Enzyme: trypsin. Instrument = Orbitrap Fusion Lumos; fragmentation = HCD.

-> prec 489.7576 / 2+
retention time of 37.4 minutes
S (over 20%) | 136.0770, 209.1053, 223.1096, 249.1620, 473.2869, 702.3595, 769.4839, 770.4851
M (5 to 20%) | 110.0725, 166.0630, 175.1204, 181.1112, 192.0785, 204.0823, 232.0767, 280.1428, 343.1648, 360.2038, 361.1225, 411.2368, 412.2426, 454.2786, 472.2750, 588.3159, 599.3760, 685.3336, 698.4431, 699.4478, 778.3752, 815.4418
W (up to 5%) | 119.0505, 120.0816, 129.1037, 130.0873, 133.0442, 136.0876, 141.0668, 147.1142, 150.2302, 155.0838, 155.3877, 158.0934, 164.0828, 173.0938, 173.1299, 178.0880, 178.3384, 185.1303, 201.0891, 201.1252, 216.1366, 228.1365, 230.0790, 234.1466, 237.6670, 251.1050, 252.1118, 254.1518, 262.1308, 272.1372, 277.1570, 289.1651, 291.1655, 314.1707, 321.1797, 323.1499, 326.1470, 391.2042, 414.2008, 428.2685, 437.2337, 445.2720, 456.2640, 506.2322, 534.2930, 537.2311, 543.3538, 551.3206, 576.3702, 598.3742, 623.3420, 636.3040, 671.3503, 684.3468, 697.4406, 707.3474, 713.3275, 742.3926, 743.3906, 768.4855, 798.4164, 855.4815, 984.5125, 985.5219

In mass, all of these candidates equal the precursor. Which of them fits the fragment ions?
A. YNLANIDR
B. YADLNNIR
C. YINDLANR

Result: C, YINDLANR. Matching b and y ions: 4 for A, 2 for B and 10 for C.

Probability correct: 0.99
Interpreted peaks: 136.0770 (immonium Y), 158.0934 (y(1)-NH3), 175.1204 (y(1)), 185.1303 (LA internal), 228.1365 (IN internal), 230.0790 (ND internal), 249.1620 (a(2)), 272.1372 (y(2)-NH3), 277.1570 (b(2)), 289.1651 (y(2)), 343.1648 (IND internal), 360.2038 (y(3)), 391.2042 (b(3)), 414.2008 (NDLA internal), 456.2640 (y(4)-NH3), 473.2869 (y(4)), 506.2322 (b(4)), 588.3159 (y(5)), 684.3468 (y(6)-H2O), 685.3336 (y(6)-NH3), 702.3595 (y(6)), 798.4164 (y(7)-NH3), 815.4418 (y(7))
Another precursor seems to contribute: SYC(cam)AEIAHNVSSK [z=3] - 147.1142 (y(1)), 234.1466 (y(2)), 251.1050 (b(2)), 321.1797 (y(3)), 534.2930 (y(5)), 671.3503 (y(6)), 742.3926 (y(7)), 855.4815 (y(8))